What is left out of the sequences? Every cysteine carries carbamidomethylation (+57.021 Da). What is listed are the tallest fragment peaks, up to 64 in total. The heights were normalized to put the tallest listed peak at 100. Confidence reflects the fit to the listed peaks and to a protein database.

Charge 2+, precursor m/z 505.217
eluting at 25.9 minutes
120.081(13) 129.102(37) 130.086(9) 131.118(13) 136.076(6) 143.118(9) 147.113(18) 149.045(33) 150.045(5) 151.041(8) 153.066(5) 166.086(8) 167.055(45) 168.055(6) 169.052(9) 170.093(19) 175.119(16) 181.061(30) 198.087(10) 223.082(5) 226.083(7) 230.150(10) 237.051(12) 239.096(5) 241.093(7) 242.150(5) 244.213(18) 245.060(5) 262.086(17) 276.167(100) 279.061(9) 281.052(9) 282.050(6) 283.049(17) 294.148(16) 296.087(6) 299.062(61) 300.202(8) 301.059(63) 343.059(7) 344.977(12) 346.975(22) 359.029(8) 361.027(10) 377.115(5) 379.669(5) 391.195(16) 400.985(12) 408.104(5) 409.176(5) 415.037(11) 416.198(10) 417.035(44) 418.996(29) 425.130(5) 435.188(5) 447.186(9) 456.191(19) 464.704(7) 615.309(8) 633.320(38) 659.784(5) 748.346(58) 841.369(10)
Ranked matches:
  NM(ox)DELDTR (99%)
PTMs: oxidation on M2
Molecular formula: C38H64N12O18S
Intensity explained: 26%
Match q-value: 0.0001
Protein: Poly(A) polymerase (16.t00038, Q51D88)
Observed mass: 1008.419 Da
Order not shown by the fragments: N1-M2, E4-L5
Peak identities:
175.119	y1
276.167	y2
391.195	y3
633.320	y5
748.346	y6
262.086	b2
377.115	b3
615.309	y5-H2O
198.087	b2-CH4SO
245.060	b2-NH3

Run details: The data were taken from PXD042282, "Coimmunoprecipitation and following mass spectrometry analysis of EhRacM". Organism(s): Entamoeba histolytica HM-1:IMSS. The sample: strain: HM-1:IMSS; material: trophozoites; genotype: HA-EhRacM overexpression; treatment: DSP crosslinking; medium: BIS medium; extract: anti-HA co-immunoprecipitation eluate. enzyme=trypsin. The peptides were measured on Orbitrap Fusion Lumos.